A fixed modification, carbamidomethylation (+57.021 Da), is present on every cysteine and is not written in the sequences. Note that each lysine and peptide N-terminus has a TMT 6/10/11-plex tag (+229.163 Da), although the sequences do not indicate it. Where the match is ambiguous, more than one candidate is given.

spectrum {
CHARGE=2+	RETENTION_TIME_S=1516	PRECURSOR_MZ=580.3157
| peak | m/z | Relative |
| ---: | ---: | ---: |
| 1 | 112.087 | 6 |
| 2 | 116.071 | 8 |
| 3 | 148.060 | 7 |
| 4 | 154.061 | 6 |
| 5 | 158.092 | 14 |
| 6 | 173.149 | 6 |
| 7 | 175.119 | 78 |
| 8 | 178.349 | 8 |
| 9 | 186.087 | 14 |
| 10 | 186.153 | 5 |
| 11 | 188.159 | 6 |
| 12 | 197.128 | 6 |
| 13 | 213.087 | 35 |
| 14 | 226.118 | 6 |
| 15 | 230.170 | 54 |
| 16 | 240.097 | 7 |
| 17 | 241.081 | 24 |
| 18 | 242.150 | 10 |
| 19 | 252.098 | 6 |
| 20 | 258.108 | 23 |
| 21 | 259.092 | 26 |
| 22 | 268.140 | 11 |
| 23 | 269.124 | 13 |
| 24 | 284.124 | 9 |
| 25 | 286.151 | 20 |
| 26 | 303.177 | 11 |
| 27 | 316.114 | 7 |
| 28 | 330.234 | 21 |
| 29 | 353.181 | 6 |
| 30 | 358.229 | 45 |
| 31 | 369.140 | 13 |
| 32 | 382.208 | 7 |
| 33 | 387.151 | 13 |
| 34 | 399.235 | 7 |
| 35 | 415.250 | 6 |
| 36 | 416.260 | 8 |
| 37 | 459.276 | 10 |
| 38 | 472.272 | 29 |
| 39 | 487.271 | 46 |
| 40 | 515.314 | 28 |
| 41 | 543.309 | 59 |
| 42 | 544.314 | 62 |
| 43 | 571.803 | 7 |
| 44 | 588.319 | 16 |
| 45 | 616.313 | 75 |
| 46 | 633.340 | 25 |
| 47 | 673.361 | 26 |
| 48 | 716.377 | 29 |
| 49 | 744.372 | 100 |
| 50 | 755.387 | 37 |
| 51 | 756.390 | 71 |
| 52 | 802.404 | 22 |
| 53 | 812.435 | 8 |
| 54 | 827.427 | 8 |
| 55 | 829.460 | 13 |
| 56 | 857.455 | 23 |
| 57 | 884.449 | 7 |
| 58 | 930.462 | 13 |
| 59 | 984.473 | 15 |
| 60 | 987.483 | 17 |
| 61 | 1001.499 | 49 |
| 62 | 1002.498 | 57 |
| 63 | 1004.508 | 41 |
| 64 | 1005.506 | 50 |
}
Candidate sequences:
#1 QEEQLQR	almost certain, 99%
Modifications: only the fixed ones; Chemical formula: C45[13C]4H83N14[15N]O17; Calculated mass: 1158.6196 Da; Explained intensity: 48%; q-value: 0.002; Neutral mass: 1158.617 Da
Matched peaks: 175.119 y1, 303.177 y2, 416.260 y3, 544.314 y4, 673.361 y5, 802.404 y6, 358.229 b1, 487.271 b2, 616.313 b3, 744.372 b4, 857.455 b5, 158.092 y1-NH3, 286.151 y2-NH3, 399.235 y3-NH3, 330.234 a1, 459.276 a2, 588.319 a3, 716.377 a4, 829.460 a5, 571.803 p-NH3++, 369.140 int. EEQ-H2O, 387.151 int. EEQ, 112.087 immonium R-NH3, 230.170 whole tag

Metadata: The study's record names Homo sapiens and Mus musculus. The study profiles proteome, phosphoproteome and enriched kinome of estrogen receptor-positive breast cancer patient-derived xenograft tumors, including ESR1 fusion-driven models, to find kinase reprogramming that could be targeted. Tumors were compared in multiplexed TMT experiments with deep fractionation and by targeted kinobead assays. Sample details: material: patient-derived xenograft tumor; clinical group: ER-positive breast cancer; fraction: 04. Proteins were subjected to digestion with trypsin. Acquisition: HCD on LTQ Orbitrap.